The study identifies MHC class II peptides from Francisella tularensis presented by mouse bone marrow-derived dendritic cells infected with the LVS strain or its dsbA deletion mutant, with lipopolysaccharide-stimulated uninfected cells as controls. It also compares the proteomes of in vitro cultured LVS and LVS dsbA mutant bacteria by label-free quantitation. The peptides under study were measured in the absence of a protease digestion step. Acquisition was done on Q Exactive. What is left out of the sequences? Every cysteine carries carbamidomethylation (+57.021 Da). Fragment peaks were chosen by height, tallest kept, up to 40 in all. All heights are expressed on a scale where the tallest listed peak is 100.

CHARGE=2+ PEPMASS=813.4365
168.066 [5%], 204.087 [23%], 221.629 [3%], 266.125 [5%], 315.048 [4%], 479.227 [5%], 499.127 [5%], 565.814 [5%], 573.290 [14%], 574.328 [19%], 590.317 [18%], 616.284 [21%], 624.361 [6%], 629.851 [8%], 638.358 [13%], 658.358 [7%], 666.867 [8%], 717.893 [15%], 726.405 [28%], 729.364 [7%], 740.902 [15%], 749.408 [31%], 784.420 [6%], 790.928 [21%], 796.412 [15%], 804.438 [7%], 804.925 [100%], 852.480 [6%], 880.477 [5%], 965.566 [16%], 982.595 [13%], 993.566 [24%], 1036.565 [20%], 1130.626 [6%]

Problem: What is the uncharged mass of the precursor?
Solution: Applying (m/z − 1.00728) × 2 yields 1624.858 Da.

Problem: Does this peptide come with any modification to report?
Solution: No, none.

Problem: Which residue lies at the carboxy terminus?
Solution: Glutamine, i.e. Q.

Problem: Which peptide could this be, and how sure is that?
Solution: {"RRYNPPIIHQGFQ": "99%"}

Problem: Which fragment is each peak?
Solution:
804.925  parent-NH3^2+
993.566  b8-NH3
616.284  y5
1036.565  y9
574.328  b9^2+
590.317  b4
573.290  b4-NH3
638.358  b10^2+
629.851  b10-NH3^2+
666.867  b11^2+
729.364  y6
804.438  parent-H2O^2+
658.358  b11-NH3^2+
784.420  b6
1130.626  b9-NH3
880.477  b7-NH3
479.227  y4
565.814  b9-NH3^2+
266.125  int HQ

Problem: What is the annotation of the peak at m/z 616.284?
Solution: The ion at m/z 616.284 is y5, corresponding to the last 5 residues (HQGFQ), charge 1+.

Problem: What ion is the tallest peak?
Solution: m/z 804.925 = parent-NH3^2+; the whole peptide after loss of ammonia.